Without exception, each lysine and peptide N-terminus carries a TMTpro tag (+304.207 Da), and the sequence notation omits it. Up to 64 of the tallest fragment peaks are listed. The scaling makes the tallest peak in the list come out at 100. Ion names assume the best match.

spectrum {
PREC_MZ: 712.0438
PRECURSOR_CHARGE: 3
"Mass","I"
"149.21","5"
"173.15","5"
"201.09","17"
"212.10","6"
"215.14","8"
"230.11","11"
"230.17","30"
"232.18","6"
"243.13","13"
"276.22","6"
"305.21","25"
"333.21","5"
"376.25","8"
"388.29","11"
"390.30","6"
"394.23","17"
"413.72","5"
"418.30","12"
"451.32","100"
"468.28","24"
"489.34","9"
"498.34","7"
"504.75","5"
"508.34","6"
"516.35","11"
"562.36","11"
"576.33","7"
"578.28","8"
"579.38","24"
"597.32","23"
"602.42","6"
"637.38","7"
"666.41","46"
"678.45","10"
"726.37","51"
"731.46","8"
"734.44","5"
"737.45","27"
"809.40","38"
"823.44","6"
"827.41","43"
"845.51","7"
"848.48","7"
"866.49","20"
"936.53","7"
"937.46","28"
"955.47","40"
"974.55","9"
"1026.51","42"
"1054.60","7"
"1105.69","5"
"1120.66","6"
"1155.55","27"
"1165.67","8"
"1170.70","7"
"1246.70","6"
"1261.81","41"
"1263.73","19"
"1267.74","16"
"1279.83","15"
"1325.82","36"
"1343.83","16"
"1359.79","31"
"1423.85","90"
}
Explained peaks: 201.09 = int(AE) | 212.10 = int(TQ-H2O) | 215.14 = int(EL-CO) | 230.11 = int(TQ) | 243.13 = int(EL) | 305.21 = cleaved tag | 451.32 = y1 | 468.28 = b1 | 562.36 = y2-NH3 | 579.38 = y2 | 597.32 = b2 | 666.41 = y3 | 726.37 = b3 | 737.45 = y4 | 809.40 = b4-H2O | 827.41 = b4 | 848.48 = y5-H2O | 866.49 = y5 | 937.46 = b5-H2O | 955.47 = b5 | 1026.51 = b6 | 1155.55 = b7
Top candidate: YEETQAELEASQK, very high, 99%
Calculated mass: 2133.1087 Da
Share of listed intensity explained: 54%
From protein: Myosin-4 (Myh4, Q5SX39)
Taxon: Mus musculus
Neutral mass: 2133.110 Da
Order taken from the database: none

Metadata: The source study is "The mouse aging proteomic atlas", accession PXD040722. The sample originates from Mus musculus. Recorded for this sample: strain: C57BL/6J; genotype: wild type; mixed in run: ages 6, 15, 24 and 30 months. Digestion was done with trypsin. The instrument in this experiment was Orbitrap Fusion Lumos.